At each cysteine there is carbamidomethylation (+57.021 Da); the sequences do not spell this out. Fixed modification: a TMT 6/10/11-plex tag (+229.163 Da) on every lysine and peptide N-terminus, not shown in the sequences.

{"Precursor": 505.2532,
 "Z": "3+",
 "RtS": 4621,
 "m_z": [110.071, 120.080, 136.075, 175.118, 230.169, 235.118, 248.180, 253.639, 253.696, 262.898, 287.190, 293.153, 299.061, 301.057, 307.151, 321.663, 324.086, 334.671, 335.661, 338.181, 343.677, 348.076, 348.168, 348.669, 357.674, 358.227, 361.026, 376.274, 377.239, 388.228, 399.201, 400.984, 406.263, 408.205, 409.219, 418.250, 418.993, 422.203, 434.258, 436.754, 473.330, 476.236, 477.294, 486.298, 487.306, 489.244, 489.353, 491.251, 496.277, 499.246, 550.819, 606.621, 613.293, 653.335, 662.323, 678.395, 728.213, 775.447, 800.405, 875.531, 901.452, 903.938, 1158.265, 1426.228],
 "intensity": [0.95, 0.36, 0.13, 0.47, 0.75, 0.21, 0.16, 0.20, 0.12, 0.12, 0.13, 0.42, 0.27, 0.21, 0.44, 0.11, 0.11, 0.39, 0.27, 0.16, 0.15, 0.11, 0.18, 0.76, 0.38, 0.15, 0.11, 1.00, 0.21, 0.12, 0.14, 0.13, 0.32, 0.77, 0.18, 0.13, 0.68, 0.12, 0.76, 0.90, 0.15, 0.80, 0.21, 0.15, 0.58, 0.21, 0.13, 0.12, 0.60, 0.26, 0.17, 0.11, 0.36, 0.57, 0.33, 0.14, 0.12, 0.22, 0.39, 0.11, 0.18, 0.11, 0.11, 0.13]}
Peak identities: 175.118 (y1 +R), 338.181 (y2 +Y), 409.219 (y3 +A), 253.639 (y4²⁺ +P), 653.335 (y5 +F), 800.405 (y6 +F), 901.452 (y7 +T), 476.236 (b2 +MD), 613.293 (b3 +H), 307.151 (b3²⁺), 357.674 (b4²⁺ +T), 489.244 (y4-NH3), 348.669 (b4-H2O²⁺), 422.203 (b5-H2O²⁺), 499.246 (precursor-H2O³⁺), 110.071 (immonium H), 120.080 (immonium F), 136.075 (immonium Y), 230.169 (intact tag)
Sequences that fit: {"MDHTFFPAYR": "high"}
Modifications: only the fixed ones; Elemental formula: C68[13C]4H101N16[15N]O17S; Precursor error: -0.6 ppm; Explained intensity: 39%; From protein: Xanthine dehydrogenase/oxidase (XDH, Q9MYW6); Protein positions: 383-392; Organism: Felis catus; Neutral mass: 1512.738 Da

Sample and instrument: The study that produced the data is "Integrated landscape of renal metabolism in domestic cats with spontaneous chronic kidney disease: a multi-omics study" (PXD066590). Species: Felis catus. Experimental condition: material: kidney medulla. Peptides were generated by digestion with trypsin. The mass spectrometer was Orbitrap Fusion Lumos.